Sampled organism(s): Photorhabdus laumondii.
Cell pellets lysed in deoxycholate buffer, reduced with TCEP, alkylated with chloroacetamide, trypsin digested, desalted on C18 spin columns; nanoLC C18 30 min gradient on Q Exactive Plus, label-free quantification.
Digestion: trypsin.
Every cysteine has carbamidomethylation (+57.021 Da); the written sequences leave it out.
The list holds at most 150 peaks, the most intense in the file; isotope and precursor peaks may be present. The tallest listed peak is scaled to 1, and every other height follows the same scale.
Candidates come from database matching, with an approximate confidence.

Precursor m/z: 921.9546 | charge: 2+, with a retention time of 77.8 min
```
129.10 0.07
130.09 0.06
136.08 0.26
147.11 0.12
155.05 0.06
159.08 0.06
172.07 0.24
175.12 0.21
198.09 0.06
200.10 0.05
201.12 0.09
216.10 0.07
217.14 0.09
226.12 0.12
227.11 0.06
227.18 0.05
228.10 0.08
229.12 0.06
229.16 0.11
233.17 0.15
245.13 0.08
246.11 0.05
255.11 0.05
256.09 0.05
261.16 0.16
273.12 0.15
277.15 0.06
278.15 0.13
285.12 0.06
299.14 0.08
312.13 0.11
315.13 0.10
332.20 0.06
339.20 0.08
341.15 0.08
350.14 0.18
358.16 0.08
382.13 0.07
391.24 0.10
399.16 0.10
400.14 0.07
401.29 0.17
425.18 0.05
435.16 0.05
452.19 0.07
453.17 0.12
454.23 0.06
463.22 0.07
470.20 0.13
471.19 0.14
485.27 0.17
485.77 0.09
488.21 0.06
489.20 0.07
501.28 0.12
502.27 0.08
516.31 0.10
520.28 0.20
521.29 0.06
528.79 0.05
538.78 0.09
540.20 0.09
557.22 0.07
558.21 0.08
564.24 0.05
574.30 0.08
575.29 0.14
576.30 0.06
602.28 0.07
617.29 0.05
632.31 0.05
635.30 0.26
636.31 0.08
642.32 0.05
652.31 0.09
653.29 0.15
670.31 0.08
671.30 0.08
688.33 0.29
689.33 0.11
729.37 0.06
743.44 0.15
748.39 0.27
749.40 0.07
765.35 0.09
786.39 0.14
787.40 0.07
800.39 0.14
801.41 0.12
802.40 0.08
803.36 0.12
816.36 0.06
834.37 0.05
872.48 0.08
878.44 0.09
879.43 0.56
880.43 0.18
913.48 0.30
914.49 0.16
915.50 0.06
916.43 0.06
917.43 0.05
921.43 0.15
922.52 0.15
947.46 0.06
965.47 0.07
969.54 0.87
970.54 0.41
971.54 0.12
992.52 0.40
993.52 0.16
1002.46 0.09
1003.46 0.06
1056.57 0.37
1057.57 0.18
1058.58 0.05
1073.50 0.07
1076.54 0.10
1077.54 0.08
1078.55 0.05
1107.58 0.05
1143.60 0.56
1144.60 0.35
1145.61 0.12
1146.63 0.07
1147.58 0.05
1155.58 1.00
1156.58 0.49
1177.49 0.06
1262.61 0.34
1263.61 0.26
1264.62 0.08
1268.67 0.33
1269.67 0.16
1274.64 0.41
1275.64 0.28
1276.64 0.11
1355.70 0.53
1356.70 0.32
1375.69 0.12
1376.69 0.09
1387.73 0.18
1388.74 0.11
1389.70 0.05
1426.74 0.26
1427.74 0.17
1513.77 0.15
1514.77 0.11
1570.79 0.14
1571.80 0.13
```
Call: GNTGSASIYIMLDELMK (secure)
Molecular formula: C79H131N19O27S2
Monoisotopic mass: 1841.8903 Da
Mass error: +2.3 ppm
Backbone bonds with an ion: 15 of 16
Taxon: Photorhabdus laumondii
Order not fixed by the main ion series: G1-N2
Assigned peaks: 147.11 is y1, 278.15 is y2, 391.24 is y3, 520.28 is y4, 635.30 is y5, 748.39 is y6, 879.43 is y7, 992.52 is y8, 1155.58 is y9, 1268.67 is y10, 1355.70 is y11, 1426.74 is y12, 1513.77 is y13, 1570.79 is y14, 172.07 is b2, 273.12 is b3, 488.21 is b6, 688.33 is b8, 129.10 is y1-18, 130.09 is y1-17, 502.27 is y4-18, 617.29 is y5-18, 155.05 is b2-17, 255.11 is b3-18, 256.09 is b3-17, 312.13 is b4-18, 399.16 is b5-18, 400.14 is b5-17, 470.20 is b6-18, 471.19 is b6-17, 670.31 is b8-18, 671.30 is b8-17, 159.08 is internal TG, 198.09 is internal NT-18, 201.12 is internal SI, 216.10 is internal NT, 217.14 is internal IM-28, 228.10 is internal TGS-18, 229.12 is internal LD, 245.13 is internal IM, 246.11 is internal TGS, 277.15 is internal IY, 358.16 is internal LDE, 489.20 is internal MLDE, 136.08 is immonium Y, 521.29 is y4 iso1, 636.31 is y5 iso1, 689.33 is b8 iso1, 749.40 is y6 iso1, 880.43 is y7 iso1, 993.52 is y8 iso1, 1156.58 is y9 iso1, 1269.67 is y10 iso1, 1356.70 is y11 iso1, 1427.74 is y12 iso1, 1514.77 is y13 iso1, 1571.80 is y14 iso1
Apparently also in the isolation window: LFAQDPQLYADIIMSSPENIDLIR, charge 3, m/z 921.48; its peaks: 175.12 is y1, 261.16 is b2, 332.20 is b3, 401.29 is y3, 516.31 is y4, 575.29 is b5, 743.44 is y6, 800.39 is b7, 872.48 is y7, 913.48 is b8, 969.54 is y8, 1056.57 is y9, 1076.54 is b9, 1143.60 is y10, 1147.58 is b10, 1262.61 is b11, 1274.64 is y11, 1375.69 is b12, 1387.73 is y12